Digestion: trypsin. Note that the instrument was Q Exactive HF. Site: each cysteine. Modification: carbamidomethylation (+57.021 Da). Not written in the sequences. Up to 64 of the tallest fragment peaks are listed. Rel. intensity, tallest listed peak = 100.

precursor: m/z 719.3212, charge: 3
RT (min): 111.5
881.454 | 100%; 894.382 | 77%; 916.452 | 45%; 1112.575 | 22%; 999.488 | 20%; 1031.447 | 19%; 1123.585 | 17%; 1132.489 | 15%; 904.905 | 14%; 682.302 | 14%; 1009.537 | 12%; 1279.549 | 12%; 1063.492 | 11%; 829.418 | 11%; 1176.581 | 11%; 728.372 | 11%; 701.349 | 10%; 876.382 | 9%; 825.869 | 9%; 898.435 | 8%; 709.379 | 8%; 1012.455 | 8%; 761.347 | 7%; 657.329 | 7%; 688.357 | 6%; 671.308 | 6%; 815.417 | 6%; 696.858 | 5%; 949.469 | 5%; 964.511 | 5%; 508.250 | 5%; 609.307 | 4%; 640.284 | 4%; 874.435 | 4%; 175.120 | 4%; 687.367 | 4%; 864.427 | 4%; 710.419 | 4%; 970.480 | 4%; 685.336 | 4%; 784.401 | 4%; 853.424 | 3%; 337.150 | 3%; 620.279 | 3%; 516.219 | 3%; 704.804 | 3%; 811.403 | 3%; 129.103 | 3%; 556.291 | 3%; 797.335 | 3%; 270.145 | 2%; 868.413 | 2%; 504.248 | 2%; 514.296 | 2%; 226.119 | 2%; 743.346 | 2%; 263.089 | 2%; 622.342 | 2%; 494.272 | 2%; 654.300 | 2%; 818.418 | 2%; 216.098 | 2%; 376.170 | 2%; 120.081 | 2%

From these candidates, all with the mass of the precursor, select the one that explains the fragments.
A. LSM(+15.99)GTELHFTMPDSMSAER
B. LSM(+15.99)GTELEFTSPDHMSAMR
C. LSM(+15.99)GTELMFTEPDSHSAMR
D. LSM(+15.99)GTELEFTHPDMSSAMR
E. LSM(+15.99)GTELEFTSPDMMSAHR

Candidate D. The b and y ion matches total 6 for A, 11 for B, 6 for C, 14 for D and 11 for E.

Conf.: very high, 99%
Assignments: 175.120 is y1, 682.302 is y6, 797.335 is y7, 894.382 is y8, 1031.447 is y9, 516.219 is y9(2+), 1132.489 is y10, 1279.549 is y11, 640.284 is y11(2+), 704.804 is y12(2+), 761.347 is y13(2+), 825.869 is y14(2+), 876.382 is y15(2+), 904.905 is y16(2+), 671.308 is b12-18(2+), 120.081 is Imm-F